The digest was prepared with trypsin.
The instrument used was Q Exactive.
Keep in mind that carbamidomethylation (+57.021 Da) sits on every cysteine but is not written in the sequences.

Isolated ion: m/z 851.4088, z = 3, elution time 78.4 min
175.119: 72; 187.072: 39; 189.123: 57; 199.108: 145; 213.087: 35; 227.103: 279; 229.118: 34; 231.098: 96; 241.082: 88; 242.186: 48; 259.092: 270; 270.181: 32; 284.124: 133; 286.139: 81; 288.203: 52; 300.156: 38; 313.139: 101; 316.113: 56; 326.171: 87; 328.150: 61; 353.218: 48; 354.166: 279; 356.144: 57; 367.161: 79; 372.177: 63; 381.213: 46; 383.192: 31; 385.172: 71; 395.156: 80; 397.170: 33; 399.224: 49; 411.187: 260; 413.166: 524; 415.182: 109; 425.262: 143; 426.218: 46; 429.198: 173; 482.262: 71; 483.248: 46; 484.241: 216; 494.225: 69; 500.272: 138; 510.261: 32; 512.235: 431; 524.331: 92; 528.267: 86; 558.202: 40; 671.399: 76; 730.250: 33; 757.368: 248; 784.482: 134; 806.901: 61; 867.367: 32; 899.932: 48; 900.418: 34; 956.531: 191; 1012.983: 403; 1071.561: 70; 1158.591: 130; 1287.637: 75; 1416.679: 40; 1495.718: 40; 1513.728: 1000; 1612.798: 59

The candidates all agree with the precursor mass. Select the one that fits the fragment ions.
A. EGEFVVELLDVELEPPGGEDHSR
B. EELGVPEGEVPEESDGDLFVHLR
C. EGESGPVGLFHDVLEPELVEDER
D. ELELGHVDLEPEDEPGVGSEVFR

Answer: B
Number of matched b and y ions: 3 for A, 21 for B, 3 for C and 2 for D.

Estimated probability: 99%
Annotated peaks: y1 175.119, y2 288.203, y3 425.262, y4 524.331, y5 671.399, y6 784.482, y8 956.531, y9 1071.561, y10 1158.591, y11 1287.637, y12 1416.679, y13 1513.728, y13++ 757.368, y14 1612.798, y14++ 806.901, y16++ 899.932, y18++ 1012.983, b2 259.092, b3 372.177, b4 429.198, b5 528.267, y13-H2O 1495.718, b2-H2O 241.082, b3-H2O 354.166, b4-H2O 411.187, b5-H2O 510.261, a2 231.098, a5 500.272, internal EG 187.072, internal PE-CO 199.108, internal PE 227.103, internal EV 229.118, internal LGV 270.181, internal PEG 284.124, internal GEV 286.139, internal ELG 300.156, internal EGE 316.113, internal VPE 326.171, internal PEE 356.144, internal GVPE 383.192, internal ELGV 399.224, internal PEGE 413.166, internal EGEV 415.182, internal PEGEV 512.235, internal PEESD 558.202